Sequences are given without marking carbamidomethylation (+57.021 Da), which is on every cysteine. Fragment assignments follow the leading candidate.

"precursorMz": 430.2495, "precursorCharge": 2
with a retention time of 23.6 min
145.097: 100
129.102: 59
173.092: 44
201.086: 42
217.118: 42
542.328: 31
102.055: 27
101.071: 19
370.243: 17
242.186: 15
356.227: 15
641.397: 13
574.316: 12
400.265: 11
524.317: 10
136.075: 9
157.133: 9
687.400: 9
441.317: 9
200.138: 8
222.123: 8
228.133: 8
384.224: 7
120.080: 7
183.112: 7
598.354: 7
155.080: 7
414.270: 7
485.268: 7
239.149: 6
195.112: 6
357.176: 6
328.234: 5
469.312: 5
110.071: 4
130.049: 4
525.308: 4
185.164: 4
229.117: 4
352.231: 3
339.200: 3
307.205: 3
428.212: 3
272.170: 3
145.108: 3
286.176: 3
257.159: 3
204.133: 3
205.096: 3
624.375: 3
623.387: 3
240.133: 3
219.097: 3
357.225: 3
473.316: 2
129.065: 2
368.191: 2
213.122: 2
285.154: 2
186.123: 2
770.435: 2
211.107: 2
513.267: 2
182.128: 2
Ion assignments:
| m/z | ion |
|---|---|
| 101.071 | immonium Q |
| 102.055 | immonium E |
| 145.097 | a2 |
| 155.080 | b2-H2O |
| 173.092 | b2 |
| 200.138 | int. QV-CO |
| 201.086 | y2-H2O |
| 211.107 | int. VE-H2O |
| 219.097 | y2 |
| 228.133 | int. QV |
| 229.117 | int. VE |
| 242.186 | int. IK |
| 257.159 | int. KQ |
| 286.176 | b3 |
| 356.227 | int. KQV |
| 357.176 | int. QVE |
| 370.243 | int. IKQ |
| 414.270 | b4 |
| 428.212 | y4-H2O |
| 469.312 | int. IKQV |
| 485.268 | int. KQVE |
| 524.317 | b5-H2O |
| 542.328 | b5 |
| 574.316 | y5 |
| 623.387 | b6-H2O |
| 624.375 | b6-NH3 |
| 641.397 | b6 |
| 687.400 | y6 |
| 770.435 | b7 |
Matches:
1. TAIKQVEA (confidence 0.99)
Formula: C37H66N10O13
Calculated mass: 858.4811 Da
Precursor error: +3.9 ppm
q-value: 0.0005
Protein: Small ribosomal subunit protein bS20 (rpsT, P21477)
Cleavage: one end was not made by the enzyme

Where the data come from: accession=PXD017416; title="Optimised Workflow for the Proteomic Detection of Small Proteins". Material from Bacillus subtilis subsp. subtilis str. 168 was analysed. Digestion protease: trypsin. For these spectra the fragmentation method was HCD.